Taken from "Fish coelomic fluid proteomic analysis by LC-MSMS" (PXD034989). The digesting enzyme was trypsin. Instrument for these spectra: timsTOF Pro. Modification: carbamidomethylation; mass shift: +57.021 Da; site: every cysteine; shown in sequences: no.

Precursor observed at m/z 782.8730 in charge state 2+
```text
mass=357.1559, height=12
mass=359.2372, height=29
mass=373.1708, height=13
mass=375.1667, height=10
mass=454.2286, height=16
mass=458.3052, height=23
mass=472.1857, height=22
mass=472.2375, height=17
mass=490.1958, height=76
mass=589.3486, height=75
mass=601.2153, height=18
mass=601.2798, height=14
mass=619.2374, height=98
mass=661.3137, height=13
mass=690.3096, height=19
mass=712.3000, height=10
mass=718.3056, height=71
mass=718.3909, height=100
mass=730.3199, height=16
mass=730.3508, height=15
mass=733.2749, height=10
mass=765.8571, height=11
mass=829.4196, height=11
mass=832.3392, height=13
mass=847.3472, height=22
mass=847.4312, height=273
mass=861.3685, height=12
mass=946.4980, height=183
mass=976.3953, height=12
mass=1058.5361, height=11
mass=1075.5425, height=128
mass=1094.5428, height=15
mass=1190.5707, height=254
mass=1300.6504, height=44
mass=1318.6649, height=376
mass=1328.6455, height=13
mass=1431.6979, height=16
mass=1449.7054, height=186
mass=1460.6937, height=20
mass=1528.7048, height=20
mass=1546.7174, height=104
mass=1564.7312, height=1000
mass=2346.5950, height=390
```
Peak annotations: [(359.24, "y3 +LAR"), (458.31, "y4 +V"), (589.35, "y5 +M"), (718.39, "y6 +E"), (847.43, "y7 +E"), (946.50, "y8 +V"), (1075.54, "y9 +E"), (1190.57, "y10 +D"), (1318.66, "y11 +K"), (1449.71, "y12 +M"), (375.17, "b3 +DMK"), (490.20, "b4 +D"), (619.24, "b5 +E"), (718.31, "b6 +V"), (847.35, "b7 +E"), (976.40, "b8 +E"), (829.42, "y7-18"), (1300.65, "y11-18"), (1431.70, "y12-18"), (357.16, "b3-18"), (472.19, "b4-18"), (690.31, "a6"), (1564.73, "p"), (373.17, "internal KDE"), (472.24, "internal KDEV")]
Candidates:
1) DMKDEVEEMVLAR, almost certain, 99%
Modified residues: none
Intensity explained: 81%
Cleavages seen: 10 of 12
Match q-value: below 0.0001